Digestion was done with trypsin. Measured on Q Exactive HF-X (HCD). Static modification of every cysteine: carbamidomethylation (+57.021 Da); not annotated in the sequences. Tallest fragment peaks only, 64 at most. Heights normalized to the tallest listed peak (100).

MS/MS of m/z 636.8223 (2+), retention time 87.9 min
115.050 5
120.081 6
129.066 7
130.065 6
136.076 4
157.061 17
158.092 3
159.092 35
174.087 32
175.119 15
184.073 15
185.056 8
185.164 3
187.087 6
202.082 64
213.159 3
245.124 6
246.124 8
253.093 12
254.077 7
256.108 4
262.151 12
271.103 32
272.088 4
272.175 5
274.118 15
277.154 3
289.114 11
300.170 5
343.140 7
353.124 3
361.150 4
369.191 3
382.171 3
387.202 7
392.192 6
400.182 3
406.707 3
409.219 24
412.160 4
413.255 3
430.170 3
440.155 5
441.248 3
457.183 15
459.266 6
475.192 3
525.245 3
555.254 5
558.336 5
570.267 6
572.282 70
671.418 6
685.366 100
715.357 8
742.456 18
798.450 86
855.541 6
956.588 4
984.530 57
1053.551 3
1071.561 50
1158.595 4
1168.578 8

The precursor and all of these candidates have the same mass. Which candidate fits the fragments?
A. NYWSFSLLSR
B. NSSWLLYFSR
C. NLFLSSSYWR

Answer: B
The number of matched b and y ions is 3 for A, 12 for B and 2 for C.

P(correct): 99%
Labelled peaks: y1 175.119 | y2 262.151 | y3 409.219 | y4 572.282 | y5 685.366 | y6 798.450 | y7 984.530 | y8 1071.561 | y9 1158.595 | b2 202.082 | b3 289.114 | b4 475.192 | y1-NH3 158.092 | y2-NH3 245.124 | y3-NH3 392.192 | y4-NH3 555.254 | y8-H2O 1053.551 | b2-H2O 184.073 | b2-NH3 185.056 | b3-H2O 271.103 | b3-NH3 272.088 | b4-H2O 457.183 | b5-H2O 570.267 | a2 174.087 | int. SW-CO 246.124 | int. SW-H2O 256.108 | int. WL-CO 272.175 | int. SW 274.118 | int. LY 277.154 | int. WL 300.170 | int. SSW-H2O 343.140 | int. SSW 361.150 | int. SWL-H2O 369.191 | int. SWL 387.202 | int. WLL 413.255 | imm(F) 120.081 | imm(Y) 136.076 | imm(W) 159.092